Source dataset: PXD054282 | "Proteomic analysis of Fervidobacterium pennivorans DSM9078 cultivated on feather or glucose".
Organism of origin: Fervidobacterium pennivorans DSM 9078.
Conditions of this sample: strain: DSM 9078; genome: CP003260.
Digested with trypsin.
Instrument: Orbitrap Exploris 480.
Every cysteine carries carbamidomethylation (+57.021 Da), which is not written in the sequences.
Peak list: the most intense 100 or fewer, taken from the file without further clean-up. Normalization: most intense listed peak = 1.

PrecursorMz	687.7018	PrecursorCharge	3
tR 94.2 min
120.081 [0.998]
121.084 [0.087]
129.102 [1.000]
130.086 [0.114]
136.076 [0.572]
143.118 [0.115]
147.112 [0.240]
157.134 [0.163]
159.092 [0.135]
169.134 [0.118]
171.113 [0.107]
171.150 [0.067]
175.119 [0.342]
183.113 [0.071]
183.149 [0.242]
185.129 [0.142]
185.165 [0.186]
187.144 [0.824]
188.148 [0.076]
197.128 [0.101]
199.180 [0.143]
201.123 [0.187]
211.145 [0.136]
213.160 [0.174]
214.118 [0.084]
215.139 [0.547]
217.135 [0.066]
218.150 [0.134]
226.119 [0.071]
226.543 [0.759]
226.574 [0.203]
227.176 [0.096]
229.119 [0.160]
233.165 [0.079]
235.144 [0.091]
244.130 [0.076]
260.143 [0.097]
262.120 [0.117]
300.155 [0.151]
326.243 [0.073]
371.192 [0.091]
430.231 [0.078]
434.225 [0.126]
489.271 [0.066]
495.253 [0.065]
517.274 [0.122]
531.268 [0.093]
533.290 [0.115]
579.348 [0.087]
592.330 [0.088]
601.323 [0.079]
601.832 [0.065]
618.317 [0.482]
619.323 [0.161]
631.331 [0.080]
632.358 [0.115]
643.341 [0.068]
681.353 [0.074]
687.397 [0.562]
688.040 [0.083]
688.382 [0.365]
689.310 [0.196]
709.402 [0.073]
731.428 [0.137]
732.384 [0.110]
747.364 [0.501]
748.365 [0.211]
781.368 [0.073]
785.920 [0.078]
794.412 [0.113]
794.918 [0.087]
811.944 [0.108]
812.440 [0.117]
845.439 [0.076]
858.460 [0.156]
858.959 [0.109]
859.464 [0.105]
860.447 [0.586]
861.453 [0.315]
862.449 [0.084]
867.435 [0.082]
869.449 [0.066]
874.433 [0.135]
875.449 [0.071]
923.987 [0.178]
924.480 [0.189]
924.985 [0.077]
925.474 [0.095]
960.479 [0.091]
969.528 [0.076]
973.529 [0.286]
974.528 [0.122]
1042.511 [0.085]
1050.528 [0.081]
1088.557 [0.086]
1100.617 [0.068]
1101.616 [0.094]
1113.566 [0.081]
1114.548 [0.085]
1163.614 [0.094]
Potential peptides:
- TLMKEEIDKLLETLNDR (99%)
Modifications: none
Molecular formula: C88H153N23O31S
Intensity explained: 36%
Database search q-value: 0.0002
Protein: RNA polymerase sigma factor (Ferpe_0098, H9U9R7)
Location: 292-308
Peak assignments: 175.119 y1; 187.144 a2; 188.148 a2 isotope; 197.128 b2-H2O; 215.139 b2; 517.274 y4; 592.330 b10-H2O++; 601.323 b10++; 618.317 y5; 619.323 y5 isotope; 747.364 y6; 748.365 y6 isotope; 794.412 y13++; 794.918 y13++ isotope; 845.439 b7; 858.460 y14++; 858.959 y14++ isotope; 859.464 y14++ 2nd isotope; 860.447 y7; 861.453 y7 isotope; 862.449 y7 2nd isotope; 923.987 y15++; 924.480 y15++ isotope; 924.985 y15++ 2nd isotope; 960.479 b8; 973.529 y8; 974.528 y8 isotope; 1088.557 b9; 1101.616 y9